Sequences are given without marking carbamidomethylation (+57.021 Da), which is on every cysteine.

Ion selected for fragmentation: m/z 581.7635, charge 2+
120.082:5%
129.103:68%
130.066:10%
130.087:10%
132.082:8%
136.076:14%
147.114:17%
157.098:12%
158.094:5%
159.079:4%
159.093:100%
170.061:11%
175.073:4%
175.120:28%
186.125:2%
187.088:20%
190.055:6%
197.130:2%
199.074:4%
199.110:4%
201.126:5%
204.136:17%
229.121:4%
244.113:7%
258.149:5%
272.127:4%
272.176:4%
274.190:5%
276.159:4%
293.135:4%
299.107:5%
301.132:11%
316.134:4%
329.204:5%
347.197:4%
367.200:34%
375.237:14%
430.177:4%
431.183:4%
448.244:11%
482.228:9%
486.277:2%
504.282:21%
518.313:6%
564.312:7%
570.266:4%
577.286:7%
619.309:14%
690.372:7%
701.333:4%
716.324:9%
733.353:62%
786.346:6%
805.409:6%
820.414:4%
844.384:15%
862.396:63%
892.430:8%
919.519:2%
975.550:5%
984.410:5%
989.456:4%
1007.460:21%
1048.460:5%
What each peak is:
y1-NH3+: 158.094
Imm-W: 159.093
y1+: 175.120
internal TV: 201.126
y2+: 274.190
b3+: 301.132
internal WE: 316.134
y3+: 375.237
b4+: 430.177
y4+: 504.282
y5+: 619.309
y6-NH3+: 716.324
y6+: 733.353
y7-H2O+: 844.384
y7+: 862.396
Possible peptides:
1) GGWENDETVR: 99%
Modifications: none | Theoretical neutral mass: 1161.5051 Da | Explained intensity: 46% | Bonds covered: 7 of 9 | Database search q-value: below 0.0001 | Order taken from the database: G1-W3

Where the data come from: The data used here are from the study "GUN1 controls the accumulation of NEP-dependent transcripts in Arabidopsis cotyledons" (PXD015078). In terms of species, the sample is from Arabidopsis thaliana. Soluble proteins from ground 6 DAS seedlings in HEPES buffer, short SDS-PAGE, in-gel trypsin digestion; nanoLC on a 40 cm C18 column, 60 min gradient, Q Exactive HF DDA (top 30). Conditions of this sample: strain: Col-0; genotype: wild type; material: seedlings (cotyledons); treatment: lincomycin; time: 6 days after sowing; extract: soluble protein fraction. Peptides were generated by digestion with trypsin.